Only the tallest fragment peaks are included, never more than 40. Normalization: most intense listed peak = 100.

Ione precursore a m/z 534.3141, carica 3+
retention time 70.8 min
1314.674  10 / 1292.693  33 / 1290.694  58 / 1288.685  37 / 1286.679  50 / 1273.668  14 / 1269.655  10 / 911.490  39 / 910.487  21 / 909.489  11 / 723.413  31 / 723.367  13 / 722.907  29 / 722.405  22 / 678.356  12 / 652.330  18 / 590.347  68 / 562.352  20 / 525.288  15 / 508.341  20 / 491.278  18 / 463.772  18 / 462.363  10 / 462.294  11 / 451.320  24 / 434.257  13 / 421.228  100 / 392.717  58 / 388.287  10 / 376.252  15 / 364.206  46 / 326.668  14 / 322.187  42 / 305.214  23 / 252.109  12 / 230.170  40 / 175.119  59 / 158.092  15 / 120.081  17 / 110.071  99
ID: [TMTpro]-GK[TMTpro]ELNEFR
Posterior probability: 0.85
Other contenders: none close
Modifications: a TMTpro tag on the N-terminus and a TMTpro tag on K2; Monoisotopic mass: 1599.9230 Da; Mass error: -1.6 ppm; Share of listed intensity explained: 15%; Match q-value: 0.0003; Protein's organism: Homo sapiens; Measured neutral mass: 1599.920 Da; Residues whose order the peaks leave open: G1-E3, L4-E6
Marked peaks: y1 at 175.119; y2 at 322.187; tag ion at 305.214; F immonium at 120.081; y1-NH3 at 158.092; y5 at 678.356; b3(2+) at 462.294

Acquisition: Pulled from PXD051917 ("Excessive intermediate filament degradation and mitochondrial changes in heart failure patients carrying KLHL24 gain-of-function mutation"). The sample was prepared from Homo sapiens. Enzyme: trypsin. Setup: Orbitrap Exploris 480, HCD.